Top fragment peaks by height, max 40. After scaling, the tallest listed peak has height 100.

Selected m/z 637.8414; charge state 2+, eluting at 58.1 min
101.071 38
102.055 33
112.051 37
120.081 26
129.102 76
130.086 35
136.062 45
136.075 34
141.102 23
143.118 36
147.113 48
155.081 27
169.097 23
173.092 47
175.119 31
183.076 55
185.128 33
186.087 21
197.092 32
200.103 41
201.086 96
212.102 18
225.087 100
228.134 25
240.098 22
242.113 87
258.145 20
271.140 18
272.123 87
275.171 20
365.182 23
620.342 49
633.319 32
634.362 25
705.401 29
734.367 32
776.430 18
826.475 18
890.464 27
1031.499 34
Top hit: AEALNAAAVVM[Oxidation]AK, 0.99
Monoisotopic mass: 1273.6700 Da | Precursor mass error: -1.4 ppm | Bond coverage: 8 of 12 | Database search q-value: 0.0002 | Protein: UspA domain-containing protein (D9Q98_006506, A0A9D4TKL5) | Location: 115-127 | Measured neutral mass: 1273.668 Da | Stretches of unproven order: A1-E2, A8-V10, M11-A12
Annotation: [(102.06, "imm E"), (129.10, "y1-H2O"), (130.09, "y1-NH3"), (147.11, "y1"), (173.09, "a2"), (183.08, "b2-H2O"), (201.09, "b2"), (272.12, "b3"), (365.18, "y3"), (634.36, "y6"), (705.40, "y7"), (776.43, "y8"), (826.48, "y9-CH4SO"), (890.46, "y9")]

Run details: Origin (species): Chlorella vulgaris. Sample details: material: whole cells; treatment: spark discharge; extract: pellet; time: directly processed. Digestion protease: trypsin. The fragmentation method was HCD, and the measurements were made on Q Exactive.